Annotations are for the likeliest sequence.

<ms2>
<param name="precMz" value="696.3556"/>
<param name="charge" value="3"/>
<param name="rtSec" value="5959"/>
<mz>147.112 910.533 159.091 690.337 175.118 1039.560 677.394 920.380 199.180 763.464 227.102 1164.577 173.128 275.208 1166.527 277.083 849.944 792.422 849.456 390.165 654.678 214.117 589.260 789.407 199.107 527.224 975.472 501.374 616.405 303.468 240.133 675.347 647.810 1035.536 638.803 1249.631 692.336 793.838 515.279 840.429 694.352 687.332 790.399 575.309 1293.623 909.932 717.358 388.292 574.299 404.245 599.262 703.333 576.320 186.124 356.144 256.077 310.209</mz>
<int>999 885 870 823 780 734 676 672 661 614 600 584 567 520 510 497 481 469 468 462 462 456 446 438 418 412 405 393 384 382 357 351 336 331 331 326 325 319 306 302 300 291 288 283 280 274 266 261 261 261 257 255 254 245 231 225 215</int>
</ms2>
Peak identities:
  147.11 y1
  275.21 y2
  388.29 y3
  501.37 y4
  616.41 y5
  763.46 y6
  910.53 y7
  849.46 y13^2
  277.08 b2
  390.17 b3
  527.22 b4
  920.38 b7
  589.26 b9^2
  793.84 b12^2
  840.43 y13-18^2
Possible sequences:
#1 M[+15.9949]ELHTYEKEFFDLLKK (confidence 99%)
Formula: C97H147N21O28S
Calculated monoisotopic mass: 2086.0445 Da
Error: +0.2 ppm
Order taken from the database: M1-E2, T5-E7, K8-E9

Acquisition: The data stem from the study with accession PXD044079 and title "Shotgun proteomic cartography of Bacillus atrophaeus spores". Taxonomy: Bacillus atrophaeus ATCC 9372. Sample conditions: strain: ATCC 9372; material: spores; extract: SDS-PAGE single band, trypsin digest. Digestion enzyme: trypsin. Instrument of acquisition: Q Exactive HF.